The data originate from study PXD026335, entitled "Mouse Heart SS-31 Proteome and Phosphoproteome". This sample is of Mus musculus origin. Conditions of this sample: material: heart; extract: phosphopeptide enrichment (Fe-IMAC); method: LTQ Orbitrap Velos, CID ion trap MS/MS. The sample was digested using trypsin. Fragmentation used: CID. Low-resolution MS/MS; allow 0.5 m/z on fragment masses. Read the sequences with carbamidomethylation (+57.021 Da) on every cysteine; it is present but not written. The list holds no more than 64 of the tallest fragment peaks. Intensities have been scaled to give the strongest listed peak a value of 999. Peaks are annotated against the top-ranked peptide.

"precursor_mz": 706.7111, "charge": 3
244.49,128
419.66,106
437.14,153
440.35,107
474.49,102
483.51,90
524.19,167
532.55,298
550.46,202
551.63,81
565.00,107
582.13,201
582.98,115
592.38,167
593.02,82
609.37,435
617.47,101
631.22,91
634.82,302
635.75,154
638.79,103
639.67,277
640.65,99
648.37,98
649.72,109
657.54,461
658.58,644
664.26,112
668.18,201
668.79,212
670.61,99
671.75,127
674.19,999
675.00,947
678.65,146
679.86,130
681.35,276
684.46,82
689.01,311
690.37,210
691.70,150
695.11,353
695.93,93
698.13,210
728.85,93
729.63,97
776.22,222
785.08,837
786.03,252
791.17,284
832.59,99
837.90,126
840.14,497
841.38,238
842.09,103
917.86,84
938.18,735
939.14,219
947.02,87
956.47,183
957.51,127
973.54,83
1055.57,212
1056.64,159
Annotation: y4 = 440.35, y6 = 681.35, y8 = 956.47, y9 = 1055.57, y10²⁺ = 592.38, b10²⁺ = 582.13, b13²⁺ = 776.22, b14²⁺ = 840.14, b16²⁺ = 938.18, b9-H3PO4²⁺ = 483.51, b14-H3PO4²⁺ = 791.17, precursor-H3PO4³⁺ = 674.19, y8 13C = 957.51, y9 13C = 1056.64
Proposed sequence: RKLS(+79.97)SIGIQVDCIQPVPK
Reliability: 50%
Could also be: RKLSS(+79.97)IGIQVDCIQPVPK - 50%
Positional isomers that this scan does not fully resolve.
Organism: Mus musculus; Measured neutral mass: 2117.111 Da